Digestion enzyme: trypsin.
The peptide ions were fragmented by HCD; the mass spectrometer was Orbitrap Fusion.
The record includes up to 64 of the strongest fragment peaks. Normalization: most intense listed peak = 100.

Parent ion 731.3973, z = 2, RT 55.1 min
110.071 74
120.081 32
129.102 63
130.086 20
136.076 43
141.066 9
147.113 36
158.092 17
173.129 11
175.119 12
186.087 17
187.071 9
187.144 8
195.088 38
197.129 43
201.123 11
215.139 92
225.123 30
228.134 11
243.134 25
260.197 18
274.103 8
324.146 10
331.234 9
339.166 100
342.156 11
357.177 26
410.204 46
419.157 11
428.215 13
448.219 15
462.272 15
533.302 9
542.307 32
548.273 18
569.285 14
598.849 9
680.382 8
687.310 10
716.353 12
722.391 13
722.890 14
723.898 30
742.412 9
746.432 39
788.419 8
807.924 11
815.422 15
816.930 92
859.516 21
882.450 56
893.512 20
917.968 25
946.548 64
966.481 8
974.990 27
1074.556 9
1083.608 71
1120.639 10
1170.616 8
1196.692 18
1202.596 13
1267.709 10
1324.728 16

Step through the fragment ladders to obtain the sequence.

Charge 2+ and m/z 731.3973 put the neutral mass of the precursor at 1460.780 Da.

y ladder as read from the C-terminus, with water plus a proton (19.018) as the base:
y1 147.113: +128.095 = K
y2 260.197: +113.084 = L/I
y3 331.234: +71.037 = A
y 893.512: +562.278 = a gap that this step does not resolve
y 1120.639: +227.127 = a gap, perhaps A + R, or L/I + N, or Q + V
y 1267.709: +147.070 = F
y 1324.728: +57.019 = G
What is left from the last y ion to MH+: 137.06 = H

In the b series, reading runs from the N-terminus and begins at a proton (1.007):
b2 195.088: +194.081 = a gap, perhaps G + H
b3 342.156: +147.068 = F
b5 569.285: +227.129 = a gap, perhaps A + R, or L/I + N, or Q + V
b6 716.353: +147.068 = F
b7 815.422: +99.069 = V
b 1202.596: +387.174 = a gap that this step does not resolve
What is left from the last b ion to MH+ less water: 241.18 = a gap, perhaps K + L/I

Between the cleavages of b 815.422 and y 331.234, by the precursor mass: 316.14 = a gap, perhaps C(+57.02) + R

Sequence with mass gaps: HGF[227.129 Da]FV[316.14 Da]ALK. L is written for L/I.

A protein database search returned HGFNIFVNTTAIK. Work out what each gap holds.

- NI: calculated 227.127, observed 227.129
- NTT: calculated 316.138, observed 316.14
The peptide's calculated mass is 1460.778 Da.

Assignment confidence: high
Marked peaks: 110.07 Imm-H | 129.10 y1-H2O | 195.09 b2 | 147.11 y1 | 120.08 Imm-F | 130.09 y1-NH3 | 893.51 y8 | 260.20 y2 | 1324.73 y12 | 815.42 b7 | 569.29 b5 | 722.89 precursor-NH3²⁺ | 722.39 precursor-H2O²⁺ | 1202.60 b11 | 716.35 b6 | 342.16 b3 | 1267.71 y11 | 324.15 b3-H2O | 1120.64 y10 | 331.23 y3
Looks chimeric with: ELNAMGESYIHSLGARPAFK, charge 3, m/z 731.04; its peaks: 243.13 b2 | 357.18 b3 | 428.22 b4 | 462.27 y4 | 746.43 y7 | 859.52 y8 | 946.55 y9 | 1083.61 y10 | 1196.69 y11